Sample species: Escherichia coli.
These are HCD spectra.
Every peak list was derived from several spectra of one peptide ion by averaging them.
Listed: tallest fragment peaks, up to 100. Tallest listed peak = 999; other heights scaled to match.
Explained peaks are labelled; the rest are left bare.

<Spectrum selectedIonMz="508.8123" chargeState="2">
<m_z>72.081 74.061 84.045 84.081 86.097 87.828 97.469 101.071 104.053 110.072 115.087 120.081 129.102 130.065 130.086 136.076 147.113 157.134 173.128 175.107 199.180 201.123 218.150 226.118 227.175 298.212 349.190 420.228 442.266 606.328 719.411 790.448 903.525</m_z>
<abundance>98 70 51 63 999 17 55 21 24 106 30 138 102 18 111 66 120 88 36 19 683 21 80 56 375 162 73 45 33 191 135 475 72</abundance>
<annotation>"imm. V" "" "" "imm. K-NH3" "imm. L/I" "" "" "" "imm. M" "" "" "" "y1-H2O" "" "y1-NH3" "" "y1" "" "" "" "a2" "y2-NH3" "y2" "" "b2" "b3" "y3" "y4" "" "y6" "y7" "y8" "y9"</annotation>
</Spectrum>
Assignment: LLALVSAMAK - 0.99
Modified residues: none; Calculated mass: 1015.6100 Da; Intensity explained: 83%; Protein: D-tagatose-1,6-bisphosphate aldolase subunit GatY (gatY, P0C8J6); Protein's organism: Escherichia coli; Order not shown by the fragments: V5-S6